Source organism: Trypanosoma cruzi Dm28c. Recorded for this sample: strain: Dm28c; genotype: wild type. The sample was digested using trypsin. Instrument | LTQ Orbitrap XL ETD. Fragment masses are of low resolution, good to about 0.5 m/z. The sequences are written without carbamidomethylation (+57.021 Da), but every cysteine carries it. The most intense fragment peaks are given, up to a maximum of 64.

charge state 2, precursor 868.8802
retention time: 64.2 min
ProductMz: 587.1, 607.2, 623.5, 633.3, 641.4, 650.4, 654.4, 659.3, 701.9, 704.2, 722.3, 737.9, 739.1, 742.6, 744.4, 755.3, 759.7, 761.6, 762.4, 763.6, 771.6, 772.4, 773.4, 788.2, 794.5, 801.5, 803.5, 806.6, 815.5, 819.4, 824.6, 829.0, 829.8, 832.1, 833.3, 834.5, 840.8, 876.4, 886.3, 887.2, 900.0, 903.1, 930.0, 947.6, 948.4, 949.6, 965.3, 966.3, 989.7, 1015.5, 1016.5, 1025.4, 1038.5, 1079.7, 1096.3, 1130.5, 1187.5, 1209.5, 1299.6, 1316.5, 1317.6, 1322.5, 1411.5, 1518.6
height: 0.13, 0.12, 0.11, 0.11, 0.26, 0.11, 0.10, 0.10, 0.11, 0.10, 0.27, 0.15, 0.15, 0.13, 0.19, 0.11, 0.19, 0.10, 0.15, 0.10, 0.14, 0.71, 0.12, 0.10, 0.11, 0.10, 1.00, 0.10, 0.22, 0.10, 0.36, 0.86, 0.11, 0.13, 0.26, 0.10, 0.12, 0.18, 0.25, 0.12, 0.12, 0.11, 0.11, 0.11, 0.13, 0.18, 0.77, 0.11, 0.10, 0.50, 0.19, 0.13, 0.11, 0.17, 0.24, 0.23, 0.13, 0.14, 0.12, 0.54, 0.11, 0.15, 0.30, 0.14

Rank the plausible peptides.
1. IVISDLMNEDGESDEA: very strong

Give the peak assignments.
y_6	607.2
b_6	641.4
y_7-18	704.2
y_7	722.3
a_7	744.4
b_7	772.4
b_7+i	773.4
y_8-18	833.3
y_8-18+i	834.5
b_8	886.3
b_8+i	887.2
y_9	965.3
y_9+i	966.3
b_9	1015.5
b_9+i	1016.5
y_10	1096.3
b_10	1130.5
b_11	1187.5
y_11	1209.5
b_12	1316.5
b_12+i	1317.6
y_13	1411.5
b_14	1518.6